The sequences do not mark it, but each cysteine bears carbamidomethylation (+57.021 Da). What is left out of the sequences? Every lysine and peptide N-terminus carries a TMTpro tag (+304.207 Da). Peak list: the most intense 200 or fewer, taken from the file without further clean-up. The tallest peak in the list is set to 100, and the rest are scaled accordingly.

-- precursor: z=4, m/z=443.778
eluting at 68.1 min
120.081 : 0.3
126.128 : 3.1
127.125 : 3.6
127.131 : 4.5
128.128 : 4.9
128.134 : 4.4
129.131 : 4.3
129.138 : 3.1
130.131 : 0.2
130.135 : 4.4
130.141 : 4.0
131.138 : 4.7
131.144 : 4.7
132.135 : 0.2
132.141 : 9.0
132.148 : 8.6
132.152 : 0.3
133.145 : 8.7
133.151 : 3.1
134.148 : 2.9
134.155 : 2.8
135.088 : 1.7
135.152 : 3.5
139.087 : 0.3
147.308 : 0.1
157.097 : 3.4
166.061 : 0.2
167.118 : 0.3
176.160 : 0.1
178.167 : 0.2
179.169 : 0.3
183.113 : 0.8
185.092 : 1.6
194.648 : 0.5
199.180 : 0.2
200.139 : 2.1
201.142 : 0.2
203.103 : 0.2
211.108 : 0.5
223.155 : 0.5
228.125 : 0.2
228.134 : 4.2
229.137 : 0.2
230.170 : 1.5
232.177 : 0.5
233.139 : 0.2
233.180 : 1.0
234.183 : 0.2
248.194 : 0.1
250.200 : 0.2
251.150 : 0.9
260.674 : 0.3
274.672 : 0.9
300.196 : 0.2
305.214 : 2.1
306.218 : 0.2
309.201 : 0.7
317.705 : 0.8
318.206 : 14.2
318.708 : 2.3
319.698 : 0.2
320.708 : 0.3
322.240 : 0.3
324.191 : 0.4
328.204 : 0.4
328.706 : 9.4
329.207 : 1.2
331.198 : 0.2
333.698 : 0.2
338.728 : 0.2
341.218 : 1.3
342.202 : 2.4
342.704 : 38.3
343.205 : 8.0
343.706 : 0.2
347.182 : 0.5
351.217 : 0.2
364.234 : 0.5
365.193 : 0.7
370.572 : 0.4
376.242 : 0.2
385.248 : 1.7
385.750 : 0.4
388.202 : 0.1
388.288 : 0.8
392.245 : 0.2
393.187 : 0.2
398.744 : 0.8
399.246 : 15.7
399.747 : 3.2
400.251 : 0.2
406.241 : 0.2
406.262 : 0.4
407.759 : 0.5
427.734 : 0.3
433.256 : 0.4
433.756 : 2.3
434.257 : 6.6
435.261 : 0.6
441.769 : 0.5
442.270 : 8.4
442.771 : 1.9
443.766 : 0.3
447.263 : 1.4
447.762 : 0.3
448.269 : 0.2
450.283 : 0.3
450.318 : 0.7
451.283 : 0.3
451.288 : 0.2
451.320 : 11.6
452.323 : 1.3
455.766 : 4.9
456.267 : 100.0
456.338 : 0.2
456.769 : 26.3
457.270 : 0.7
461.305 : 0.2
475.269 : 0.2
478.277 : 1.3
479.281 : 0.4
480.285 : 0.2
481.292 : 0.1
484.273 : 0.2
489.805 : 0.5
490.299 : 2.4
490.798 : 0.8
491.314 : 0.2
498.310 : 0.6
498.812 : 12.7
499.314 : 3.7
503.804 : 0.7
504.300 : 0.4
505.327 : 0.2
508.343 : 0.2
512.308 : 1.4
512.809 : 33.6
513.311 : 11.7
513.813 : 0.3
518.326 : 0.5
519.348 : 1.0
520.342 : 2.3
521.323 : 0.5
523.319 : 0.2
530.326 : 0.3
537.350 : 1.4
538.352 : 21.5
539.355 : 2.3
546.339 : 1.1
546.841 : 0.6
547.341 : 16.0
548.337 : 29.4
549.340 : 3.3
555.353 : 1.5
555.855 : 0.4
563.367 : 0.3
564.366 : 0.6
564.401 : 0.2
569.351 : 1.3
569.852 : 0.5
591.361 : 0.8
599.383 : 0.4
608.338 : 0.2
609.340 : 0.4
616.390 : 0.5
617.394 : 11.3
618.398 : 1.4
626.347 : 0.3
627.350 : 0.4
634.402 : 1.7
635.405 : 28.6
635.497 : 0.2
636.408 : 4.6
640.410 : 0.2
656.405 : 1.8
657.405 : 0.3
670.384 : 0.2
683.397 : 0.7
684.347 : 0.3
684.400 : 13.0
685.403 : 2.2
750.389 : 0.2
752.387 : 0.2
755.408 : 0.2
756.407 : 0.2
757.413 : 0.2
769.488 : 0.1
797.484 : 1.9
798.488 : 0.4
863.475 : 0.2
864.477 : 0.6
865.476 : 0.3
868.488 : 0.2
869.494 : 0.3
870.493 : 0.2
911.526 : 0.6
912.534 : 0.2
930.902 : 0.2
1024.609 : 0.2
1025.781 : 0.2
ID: ELHINLIPSK 0.99
Mods: only the fixed ones
Elemental formula: C69[13C]14H140N16[15N]4O21
Explained intensity: 80%
Bonds covered: 9 of 9
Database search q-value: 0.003
Protein: Heat shock protein HSP 90-alpha (Hsp90aa1, P07901)
Protein positions: 75-84
Stretches of unproven order: none
Matched peaks: {"126.128": "reporter", "127.125": "reporter", "127.131": "reporter", "128.128": "reporter", "128.134": "reporter", "129.131": "reporter", "129.138": "reporter", "130.131": "reporter", "130.135": "reporter", "130.141": "reporter", "131.138": "reporter", "131.144": "reporter", "132.135": "reporter", "132.141": "reporter", "132.148": "reporter", "132.152": "reporter", "133.145": "reporter", "133.151": "reporter", "134.148": "reporter", "134.155": "reporter", "135.152": "reporter", "157.097": "internal PS-CO", "185.092": "internal PS", "200.139": "internal IN-CO", "201.142": "internal IN-CO 13C", "223.155": "internal LH-CO", "228.134": "internal IN", "229.137": "internal IN 13C", "251.150": "internal LH", "260.674": "y2-H2O²⁺", "305.214": "whole tag", "306.218": "whole tag 13C", "309.201": "y3-H2O²⁺", "318.206": "y3²⁺", "318.708": "y3²⁺ 13C", "333.698": "b3-H2O²⁺", "341.218": "internal INL", "342.704": "b3²⁺", "343.205": "b3²⁺ 13C", "343.706": "b3²⁺ 13C2", "364.234": "internal LHI", "365.193": "internal HIN", "399.246": "b4²⁺", "399.747": "b4²⁺ 13C", "400.251": "b4²⁺ 13C2", "406.262": "a1", "434.257": "b1", "435.261": "b1 13C", "447.263": "b5-H2O²⁺", "447.762": "b5-H2O²⁺ 13C", "451.320": "y1", "452.323": "y1 13C", "456.267": "b5²⁺", "456.769": "b5²⁺ 13C", "457.270": "b5²⁺ 13C2", "478.277": "internal LHIN", "479.281": "internal LHIN 13C", "480.285": "internal LHIN 13C2", "481.292": "internal LHIN 13C3", "503.804": "b6-H2O²⁺", "512.809": "b6²⁺", "513.311": "b6²⁺ 13C", "513.813": "b6²⁺ 13C2", "519.348": "a2", "520.342": "y2-H2O", "521.323": "y2-NH3", "538.352": "y2", "539.355": "y2 13C", "547.341": "b2", "569.351": "b7²⁺", "569.852": "b7²⁺ 13C", "617.394": "y3-H2O", "618.398": "y3-H2O 13C", "635.405": "y3", "636.408": "y3 13C", "656.405": "a3", "657.405": "a3 13C", "684.400": "b3", "685.403": "b3 13C", "769.488": "a4", "797.484": "b4", "798.488": "b4 13C", "911.526": "b5", "912.534": "b5 13C", "1024.609": "b6"}

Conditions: Material from Mus musculus was analysed. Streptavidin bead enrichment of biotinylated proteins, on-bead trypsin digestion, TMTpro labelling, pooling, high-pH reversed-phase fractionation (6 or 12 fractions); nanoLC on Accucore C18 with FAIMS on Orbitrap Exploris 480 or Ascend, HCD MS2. Sample details: extract: streptavidin-enriched biotinylated proteins; fraction: fraction 9. Cleavage enzyme: trypsin. These are HCD spectra.